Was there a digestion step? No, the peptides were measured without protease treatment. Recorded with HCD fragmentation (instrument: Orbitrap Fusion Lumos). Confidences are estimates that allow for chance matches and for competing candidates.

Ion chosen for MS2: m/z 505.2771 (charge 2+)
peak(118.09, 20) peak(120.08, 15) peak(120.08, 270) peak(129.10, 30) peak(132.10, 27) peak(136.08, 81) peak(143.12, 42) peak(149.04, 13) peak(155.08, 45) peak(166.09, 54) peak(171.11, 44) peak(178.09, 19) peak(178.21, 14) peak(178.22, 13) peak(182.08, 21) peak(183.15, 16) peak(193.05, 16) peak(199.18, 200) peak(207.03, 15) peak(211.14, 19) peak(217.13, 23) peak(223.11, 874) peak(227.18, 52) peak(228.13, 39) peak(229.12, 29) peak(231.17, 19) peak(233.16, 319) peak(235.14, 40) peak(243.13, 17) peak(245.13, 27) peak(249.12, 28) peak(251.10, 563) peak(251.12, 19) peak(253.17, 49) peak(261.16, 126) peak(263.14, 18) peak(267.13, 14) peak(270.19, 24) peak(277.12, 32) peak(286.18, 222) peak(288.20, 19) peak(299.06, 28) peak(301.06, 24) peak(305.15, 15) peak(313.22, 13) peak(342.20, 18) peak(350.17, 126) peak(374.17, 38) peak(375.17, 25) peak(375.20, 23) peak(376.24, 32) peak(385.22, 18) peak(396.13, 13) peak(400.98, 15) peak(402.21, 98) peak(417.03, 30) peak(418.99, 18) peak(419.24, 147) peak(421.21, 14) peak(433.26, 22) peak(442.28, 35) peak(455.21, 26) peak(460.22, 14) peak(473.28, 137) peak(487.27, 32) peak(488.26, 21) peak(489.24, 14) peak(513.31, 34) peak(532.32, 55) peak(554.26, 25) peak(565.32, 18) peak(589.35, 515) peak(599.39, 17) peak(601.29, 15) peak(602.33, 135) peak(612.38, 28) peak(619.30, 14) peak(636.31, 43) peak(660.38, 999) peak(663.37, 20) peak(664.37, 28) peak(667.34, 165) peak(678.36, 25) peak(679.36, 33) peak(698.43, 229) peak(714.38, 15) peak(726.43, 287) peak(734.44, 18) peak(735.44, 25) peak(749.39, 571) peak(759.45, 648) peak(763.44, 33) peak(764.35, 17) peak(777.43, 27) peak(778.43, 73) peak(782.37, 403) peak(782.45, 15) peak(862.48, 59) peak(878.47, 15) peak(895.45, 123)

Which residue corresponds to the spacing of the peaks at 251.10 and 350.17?
Delta = 99.07; match: valine (V) (residue mass 99.07).

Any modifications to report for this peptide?
No modification to report.

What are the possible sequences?
1. SYVAGLPRF - almost certain

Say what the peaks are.
mz,ion
120.08,immonium F
136.08,immonium Y
143.12,VA-CO internal
166.09,y1
171.11,VA internal
183.15,LP-CO internal
211.14,LP internal
223.11,a2
228.13,VAG internal
235.14,YV-CO internal
251.10,b2
263.14,YV internal
350.17,b3
402.21,y3-NH3
419.24,y3
421.21,b4
460.22,b5-H2O
532.32,y4
589.35,y5
660.38,y6
759.45,y7

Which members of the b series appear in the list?
b2, b3 and b4.